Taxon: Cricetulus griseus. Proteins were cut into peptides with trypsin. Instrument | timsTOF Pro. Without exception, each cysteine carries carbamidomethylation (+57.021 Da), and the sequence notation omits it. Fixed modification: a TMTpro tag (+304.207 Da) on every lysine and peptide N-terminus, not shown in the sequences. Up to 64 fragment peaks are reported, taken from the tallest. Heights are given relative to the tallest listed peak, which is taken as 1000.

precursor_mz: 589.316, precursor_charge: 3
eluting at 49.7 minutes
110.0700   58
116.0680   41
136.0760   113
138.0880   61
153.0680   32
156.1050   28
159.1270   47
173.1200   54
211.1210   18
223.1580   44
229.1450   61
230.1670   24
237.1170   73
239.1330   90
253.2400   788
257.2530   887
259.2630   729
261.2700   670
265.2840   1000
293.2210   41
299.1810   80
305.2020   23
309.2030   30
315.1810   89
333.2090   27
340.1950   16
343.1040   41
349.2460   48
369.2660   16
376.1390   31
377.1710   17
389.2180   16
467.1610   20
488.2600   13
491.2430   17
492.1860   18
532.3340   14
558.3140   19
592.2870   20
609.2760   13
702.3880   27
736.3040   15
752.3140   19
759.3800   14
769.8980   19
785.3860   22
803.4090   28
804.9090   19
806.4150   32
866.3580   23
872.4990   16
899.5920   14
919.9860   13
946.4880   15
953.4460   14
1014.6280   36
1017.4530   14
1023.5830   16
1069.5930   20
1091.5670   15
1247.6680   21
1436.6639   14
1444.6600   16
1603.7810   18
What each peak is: [(491.2430, "y4"), (592.2870, "y5 +T"), (752.3140, "y6 +C"), (866.3580, "y7 +N"), (369.2660, "b1++ +K"), (1014.6280, "b3 +YN"), (759.3800, "b7-NH3++"), (136.0760, "imm. Y")]
Peptide: KYNCTVCGR (prob. 0.90)
Modifications: only the fixed ones
Explained intensity: 4%
Neutral mass: 1764.926 Da